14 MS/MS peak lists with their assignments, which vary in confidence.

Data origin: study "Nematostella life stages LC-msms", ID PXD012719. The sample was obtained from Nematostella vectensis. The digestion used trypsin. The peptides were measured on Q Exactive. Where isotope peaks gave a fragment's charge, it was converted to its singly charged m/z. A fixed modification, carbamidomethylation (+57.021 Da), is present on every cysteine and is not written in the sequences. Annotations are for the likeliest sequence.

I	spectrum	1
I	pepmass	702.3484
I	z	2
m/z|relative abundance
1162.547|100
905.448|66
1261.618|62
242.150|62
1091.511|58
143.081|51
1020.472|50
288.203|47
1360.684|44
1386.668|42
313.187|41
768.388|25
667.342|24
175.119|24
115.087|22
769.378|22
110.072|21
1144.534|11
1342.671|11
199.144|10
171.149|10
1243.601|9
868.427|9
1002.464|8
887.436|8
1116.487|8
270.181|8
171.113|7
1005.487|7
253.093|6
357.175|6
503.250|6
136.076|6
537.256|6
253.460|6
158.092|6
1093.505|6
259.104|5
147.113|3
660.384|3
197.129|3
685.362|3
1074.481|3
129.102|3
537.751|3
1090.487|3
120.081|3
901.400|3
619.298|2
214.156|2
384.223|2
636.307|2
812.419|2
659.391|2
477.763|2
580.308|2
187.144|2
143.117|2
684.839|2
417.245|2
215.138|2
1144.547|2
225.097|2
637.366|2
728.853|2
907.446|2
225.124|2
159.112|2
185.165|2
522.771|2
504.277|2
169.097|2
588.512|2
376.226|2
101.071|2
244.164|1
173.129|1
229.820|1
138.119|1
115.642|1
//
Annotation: none
Possible sequences: unidentified

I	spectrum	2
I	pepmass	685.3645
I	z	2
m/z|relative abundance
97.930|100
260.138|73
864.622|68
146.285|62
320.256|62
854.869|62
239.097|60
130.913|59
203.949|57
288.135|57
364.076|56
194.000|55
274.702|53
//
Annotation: none
Possible sequences: no reliable match

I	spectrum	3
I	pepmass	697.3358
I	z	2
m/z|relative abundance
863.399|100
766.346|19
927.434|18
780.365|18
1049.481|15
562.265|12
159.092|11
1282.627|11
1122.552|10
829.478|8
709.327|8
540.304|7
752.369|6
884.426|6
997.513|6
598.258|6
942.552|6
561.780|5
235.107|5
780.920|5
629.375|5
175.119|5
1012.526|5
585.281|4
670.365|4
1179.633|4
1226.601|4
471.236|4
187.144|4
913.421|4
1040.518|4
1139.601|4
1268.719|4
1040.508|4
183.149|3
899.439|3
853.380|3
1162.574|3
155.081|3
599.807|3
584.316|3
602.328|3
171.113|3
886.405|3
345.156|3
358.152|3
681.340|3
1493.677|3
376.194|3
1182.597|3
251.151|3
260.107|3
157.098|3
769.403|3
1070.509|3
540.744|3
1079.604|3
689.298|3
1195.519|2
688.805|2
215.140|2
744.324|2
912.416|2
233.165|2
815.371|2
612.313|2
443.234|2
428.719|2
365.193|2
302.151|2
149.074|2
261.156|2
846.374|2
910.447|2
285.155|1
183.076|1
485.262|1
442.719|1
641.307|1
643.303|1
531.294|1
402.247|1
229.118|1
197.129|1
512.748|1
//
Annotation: none
Possible sequences: unknown

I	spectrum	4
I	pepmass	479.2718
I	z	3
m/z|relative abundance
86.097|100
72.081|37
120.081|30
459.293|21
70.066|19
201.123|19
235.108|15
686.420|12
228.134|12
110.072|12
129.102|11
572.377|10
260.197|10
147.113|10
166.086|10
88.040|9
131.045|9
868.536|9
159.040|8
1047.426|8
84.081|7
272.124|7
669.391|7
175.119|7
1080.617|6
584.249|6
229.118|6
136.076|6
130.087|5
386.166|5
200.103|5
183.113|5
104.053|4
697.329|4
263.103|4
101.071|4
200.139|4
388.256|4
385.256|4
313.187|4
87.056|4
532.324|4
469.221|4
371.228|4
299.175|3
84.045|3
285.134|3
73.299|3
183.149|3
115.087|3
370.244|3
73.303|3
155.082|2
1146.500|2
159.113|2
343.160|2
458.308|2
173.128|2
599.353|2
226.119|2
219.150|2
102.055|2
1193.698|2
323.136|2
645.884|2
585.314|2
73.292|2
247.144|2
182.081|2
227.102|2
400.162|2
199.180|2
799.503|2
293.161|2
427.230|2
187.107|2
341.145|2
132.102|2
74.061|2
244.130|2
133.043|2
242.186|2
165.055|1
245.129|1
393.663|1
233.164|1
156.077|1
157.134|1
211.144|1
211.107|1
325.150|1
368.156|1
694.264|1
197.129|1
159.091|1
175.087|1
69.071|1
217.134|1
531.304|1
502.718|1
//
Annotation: none
Possible sequences: none found

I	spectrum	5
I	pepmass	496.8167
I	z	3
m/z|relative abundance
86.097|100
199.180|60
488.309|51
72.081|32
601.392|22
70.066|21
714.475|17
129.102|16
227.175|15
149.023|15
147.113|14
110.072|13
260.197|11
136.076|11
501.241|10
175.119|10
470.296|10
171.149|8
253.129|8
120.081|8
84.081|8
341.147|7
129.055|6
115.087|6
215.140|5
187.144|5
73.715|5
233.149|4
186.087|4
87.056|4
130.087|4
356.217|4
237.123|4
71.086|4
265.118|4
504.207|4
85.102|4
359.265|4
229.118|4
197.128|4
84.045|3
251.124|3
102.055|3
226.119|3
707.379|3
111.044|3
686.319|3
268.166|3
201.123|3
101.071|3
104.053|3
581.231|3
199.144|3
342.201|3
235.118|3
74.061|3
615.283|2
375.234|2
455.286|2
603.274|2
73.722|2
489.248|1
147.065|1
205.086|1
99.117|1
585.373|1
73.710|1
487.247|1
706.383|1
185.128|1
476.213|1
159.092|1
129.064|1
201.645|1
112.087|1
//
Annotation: none
Possible sequences: no confident match

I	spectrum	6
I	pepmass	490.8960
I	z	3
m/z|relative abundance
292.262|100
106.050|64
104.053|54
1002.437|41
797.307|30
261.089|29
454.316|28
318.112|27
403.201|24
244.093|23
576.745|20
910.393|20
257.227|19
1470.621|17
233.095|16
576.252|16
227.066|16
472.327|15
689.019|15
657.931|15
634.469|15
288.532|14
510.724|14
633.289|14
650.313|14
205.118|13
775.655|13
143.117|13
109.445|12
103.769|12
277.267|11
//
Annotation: none
Possible sequences: unidentified

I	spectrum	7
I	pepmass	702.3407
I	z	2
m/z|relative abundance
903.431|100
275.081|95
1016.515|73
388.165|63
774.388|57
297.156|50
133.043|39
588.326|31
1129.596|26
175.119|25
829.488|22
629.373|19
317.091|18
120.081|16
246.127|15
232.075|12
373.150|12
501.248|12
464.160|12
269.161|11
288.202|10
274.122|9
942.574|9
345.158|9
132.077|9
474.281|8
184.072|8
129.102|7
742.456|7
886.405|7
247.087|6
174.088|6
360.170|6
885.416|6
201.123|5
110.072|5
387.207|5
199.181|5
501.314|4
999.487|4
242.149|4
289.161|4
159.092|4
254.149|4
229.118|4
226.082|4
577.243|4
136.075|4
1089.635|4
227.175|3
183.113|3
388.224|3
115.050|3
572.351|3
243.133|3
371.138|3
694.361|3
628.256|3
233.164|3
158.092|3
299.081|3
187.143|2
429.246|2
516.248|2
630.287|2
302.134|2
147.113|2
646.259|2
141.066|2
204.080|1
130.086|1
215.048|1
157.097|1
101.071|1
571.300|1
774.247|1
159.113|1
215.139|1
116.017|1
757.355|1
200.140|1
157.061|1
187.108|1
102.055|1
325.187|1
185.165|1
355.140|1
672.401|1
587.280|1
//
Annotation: none
Possible sequences: no peptide assigned

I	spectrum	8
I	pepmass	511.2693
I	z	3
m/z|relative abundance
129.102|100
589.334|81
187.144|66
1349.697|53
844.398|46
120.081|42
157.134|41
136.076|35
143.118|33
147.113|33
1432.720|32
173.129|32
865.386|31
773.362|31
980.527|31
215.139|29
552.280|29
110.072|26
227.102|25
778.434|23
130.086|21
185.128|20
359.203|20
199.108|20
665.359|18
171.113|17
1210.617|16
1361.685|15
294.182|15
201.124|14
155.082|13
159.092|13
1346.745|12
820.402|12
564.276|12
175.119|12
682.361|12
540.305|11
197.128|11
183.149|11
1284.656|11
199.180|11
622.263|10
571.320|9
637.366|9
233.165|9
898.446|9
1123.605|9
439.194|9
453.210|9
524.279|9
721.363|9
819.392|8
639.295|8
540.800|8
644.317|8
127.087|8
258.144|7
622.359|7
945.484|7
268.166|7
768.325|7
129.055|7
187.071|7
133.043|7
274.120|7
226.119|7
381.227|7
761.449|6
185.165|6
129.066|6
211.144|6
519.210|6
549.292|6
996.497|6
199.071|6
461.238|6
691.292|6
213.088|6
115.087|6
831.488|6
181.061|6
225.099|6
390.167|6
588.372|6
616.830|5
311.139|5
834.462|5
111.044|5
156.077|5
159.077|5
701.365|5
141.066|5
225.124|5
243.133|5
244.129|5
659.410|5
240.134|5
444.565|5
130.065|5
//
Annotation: 120.08 immonium F, 129.10 y1-H2O, 130.09 y1-NH3, 133.04 immonium C(cam), 143.12 a2, 147.11 y1, 171.11 b2, 294.18 y2, 571.32 y5-H2O, 589.33 y5, 616.83 y10 2+, 1361.69 y11, 1432.72 y12
Possible sequences:
1. VAECLVRDPPTFK	fairly high, 90%
Precursor error: -0.2 ppm
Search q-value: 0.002

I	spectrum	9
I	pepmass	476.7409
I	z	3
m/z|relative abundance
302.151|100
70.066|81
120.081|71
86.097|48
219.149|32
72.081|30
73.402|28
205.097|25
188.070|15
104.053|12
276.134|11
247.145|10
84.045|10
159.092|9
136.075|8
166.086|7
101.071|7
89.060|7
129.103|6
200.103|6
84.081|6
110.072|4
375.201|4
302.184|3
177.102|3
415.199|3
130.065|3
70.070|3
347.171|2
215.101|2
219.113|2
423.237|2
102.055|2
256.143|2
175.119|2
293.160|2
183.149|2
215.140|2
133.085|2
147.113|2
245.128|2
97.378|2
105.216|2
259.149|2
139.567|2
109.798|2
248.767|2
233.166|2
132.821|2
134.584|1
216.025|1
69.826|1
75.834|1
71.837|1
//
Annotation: none
Possible sequences: no confident match

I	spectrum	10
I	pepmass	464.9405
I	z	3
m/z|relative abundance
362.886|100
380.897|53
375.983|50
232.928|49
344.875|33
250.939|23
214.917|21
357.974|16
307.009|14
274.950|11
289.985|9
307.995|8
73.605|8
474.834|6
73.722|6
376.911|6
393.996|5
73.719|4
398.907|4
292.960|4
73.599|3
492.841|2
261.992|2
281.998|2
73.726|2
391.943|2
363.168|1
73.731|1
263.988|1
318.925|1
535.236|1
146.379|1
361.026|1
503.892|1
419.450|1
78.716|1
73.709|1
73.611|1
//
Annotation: none
Possible sequences: no peptide assigned

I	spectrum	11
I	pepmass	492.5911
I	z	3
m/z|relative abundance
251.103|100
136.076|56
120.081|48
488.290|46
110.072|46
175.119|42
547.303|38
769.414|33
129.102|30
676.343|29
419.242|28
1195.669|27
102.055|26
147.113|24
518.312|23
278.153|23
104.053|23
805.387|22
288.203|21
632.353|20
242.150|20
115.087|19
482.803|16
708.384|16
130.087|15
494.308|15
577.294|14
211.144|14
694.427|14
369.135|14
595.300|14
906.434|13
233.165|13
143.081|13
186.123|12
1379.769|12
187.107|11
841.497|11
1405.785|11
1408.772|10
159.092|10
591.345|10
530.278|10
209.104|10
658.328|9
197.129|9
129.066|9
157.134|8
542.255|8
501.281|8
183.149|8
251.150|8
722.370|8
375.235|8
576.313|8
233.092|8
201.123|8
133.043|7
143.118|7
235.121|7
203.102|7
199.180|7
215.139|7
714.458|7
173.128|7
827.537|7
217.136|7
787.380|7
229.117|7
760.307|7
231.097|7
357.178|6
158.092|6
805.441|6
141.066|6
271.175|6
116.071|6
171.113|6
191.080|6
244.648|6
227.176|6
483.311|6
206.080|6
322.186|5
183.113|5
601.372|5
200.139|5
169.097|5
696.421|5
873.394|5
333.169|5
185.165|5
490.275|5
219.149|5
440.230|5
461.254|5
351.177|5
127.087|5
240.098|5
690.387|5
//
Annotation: 102.06 immonium E, 104.05 immonium M, 129.07 b2, 158.09 y1-NH3, 175.12 y1, 242.15 b3, 271.18 y2-NH3, 288.20 y2, 419.24 y3, 530.28 y4-NH3, 547.30 y4, 658.33 y5-H2O, 676.34 y5, 787.38 y6-H2O, 805.39 y6, 906.43 y7
Possible sequences:
1. AGLLDVTEEQMIR with an M+1 precursor	fairly high, 90%

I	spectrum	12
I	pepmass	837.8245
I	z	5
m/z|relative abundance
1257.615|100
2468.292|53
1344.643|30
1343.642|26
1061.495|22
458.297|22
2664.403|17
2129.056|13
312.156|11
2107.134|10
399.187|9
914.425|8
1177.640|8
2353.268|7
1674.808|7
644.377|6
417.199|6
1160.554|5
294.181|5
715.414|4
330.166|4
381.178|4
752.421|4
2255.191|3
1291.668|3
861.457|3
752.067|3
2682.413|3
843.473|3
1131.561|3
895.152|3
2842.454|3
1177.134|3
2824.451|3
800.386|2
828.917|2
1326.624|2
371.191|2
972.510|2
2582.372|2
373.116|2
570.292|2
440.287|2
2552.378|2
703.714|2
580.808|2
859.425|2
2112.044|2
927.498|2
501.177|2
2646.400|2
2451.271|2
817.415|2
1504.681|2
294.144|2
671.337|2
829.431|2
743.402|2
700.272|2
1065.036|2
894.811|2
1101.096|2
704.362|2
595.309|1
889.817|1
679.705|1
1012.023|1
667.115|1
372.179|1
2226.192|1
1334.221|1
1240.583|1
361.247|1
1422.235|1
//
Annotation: 312.16 internal-DLT-H2O, 330.17 internal-DLT, 361.25 y3, 373.12 internal-CPD, 440.29 y4-H2O, 458.30 y4, 501.18 internal-PDCQ, 580.81 b11-NH3 2+, 644.38 y5, 700.27 internal-PDCQQA, 715.41 y6, 752.07 b21 3+, 843.47 y7, 861.46 b8-NH3, 894.81 b25 3+, 895.15 b25 3+ M+1, 1131.56 y9, 1177.13 b22 2+, 1177.64 b11, 1326.62 y11-NH3, 1343.64 y11, 1344.64 y11 M+1, 2107.13 b20, 2353.27 b22, 2451.27 b23-NH3, 2468.29 b23, 2664.40 b25-H2O, 2682.41 b25, 2824.45 b26-H2O, 2842.45 b26
Possible sequences:
1. KPLGYVYGNGKPTAPIHLEAFVDLTCPDCQQAWPTIK	fairly high, 90%
Precursor error: -0.1 ppm
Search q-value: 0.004
Protein's organism: Nematostella vectensis

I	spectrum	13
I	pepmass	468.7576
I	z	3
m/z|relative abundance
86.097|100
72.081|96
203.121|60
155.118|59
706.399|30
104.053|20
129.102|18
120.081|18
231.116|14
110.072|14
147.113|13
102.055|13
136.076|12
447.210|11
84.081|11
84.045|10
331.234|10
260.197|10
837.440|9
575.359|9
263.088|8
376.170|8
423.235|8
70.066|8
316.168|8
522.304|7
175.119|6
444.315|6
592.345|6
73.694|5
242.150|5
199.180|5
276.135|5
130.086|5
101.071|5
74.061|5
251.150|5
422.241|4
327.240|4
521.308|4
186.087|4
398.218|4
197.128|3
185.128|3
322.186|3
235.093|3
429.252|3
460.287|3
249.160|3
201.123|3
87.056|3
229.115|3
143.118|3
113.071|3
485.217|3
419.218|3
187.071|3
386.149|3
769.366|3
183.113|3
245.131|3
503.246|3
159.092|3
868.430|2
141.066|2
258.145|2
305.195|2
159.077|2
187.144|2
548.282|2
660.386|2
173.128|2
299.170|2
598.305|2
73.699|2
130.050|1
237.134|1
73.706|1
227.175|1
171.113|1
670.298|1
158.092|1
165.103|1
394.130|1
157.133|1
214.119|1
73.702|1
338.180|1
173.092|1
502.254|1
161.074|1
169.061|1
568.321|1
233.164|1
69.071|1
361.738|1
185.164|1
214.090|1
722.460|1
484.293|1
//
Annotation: none
Possible sequences: no peptide assigned

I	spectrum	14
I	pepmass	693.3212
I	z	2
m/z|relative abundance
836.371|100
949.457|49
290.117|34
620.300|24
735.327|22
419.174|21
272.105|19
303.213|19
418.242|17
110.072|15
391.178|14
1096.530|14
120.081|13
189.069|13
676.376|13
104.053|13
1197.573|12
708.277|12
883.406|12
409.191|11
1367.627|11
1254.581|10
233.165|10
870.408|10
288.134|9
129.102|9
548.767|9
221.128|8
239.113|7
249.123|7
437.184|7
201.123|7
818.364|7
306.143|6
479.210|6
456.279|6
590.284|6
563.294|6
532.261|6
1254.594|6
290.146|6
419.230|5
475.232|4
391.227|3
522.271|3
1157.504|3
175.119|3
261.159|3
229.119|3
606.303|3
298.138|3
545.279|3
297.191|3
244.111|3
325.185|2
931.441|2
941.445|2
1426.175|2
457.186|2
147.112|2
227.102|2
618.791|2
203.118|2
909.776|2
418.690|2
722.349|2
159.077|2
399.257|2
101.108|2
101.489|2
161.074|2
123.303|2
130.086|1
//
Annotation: none
Possible sequences: not identified